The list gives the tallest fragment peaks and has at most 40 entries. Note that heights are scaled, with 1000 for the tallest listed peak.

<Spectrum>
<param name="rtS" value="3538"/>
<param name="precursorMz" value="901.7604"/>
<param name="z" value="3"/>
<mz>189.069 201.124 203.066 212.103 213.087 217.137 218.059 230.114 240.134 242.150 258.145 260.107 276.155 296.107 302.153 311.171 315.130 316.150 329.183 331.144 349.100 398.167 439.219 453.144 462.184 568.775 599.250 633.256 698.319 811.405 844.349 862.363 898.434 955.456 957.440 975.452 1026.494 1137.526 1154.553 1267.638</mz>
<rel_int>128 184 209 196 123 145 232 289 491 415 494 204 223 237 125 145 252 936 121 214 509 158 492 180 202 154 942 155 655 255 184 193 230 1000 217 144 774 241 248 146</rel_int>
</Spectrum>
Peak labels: 189.069 int(MG), 201.124 int(SI), 203.066 b2, 212.103 int(QT-18), 218.059 int(C(cam)G), 230.114 int(QT), 242.150 int(LQ), 258.145 y2-18, 260.107 int(VC(cam)), 276.155 y2, 302.153 int(LMG), 315.130 int(GEQ), 316.150 b3, 329.183 int(AGSI), 331.144 int(LC(cam)G), 349.100 int(C(cam)GM), 439.219 y3, 453.144 int(C(cam)YE), 462.184 int(LC(cam)GM), 568.775 y10-18^2+, 599.250 y4, 633.256 b6, 698.319 y5, 811.405 y6, 844.349 b8-18, 862.363 b8, 898.434 y7, 955.456 y8, 957.440 b9-18, 975.452 b9, 1026.494 y9, 1137.526 y10-17, 1154.553 y10, 1267.638 y11
Best match: SDLMGEQTILC(cam)GMLQAGSIVC(cam)YEK
Confidence: high, 99%
Could also be: nothing close
Error: +6.3 ppm; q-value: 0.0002; From protein: Ketol-acid reductoisomerase (NADP(+)) (ilvC, A0ABR9Z3U1); Location: 216-239; Observed mass: 2702.259 Da; Order not shown by the fragments: S1-D2, M4-E6, Q7-T8, L10-M13, E23-K24

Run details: The sample was taken from Vibrio anguillarum. The proteins were cleaved with trypsin. Spectra from Q Exactive, fragmentation method HCD.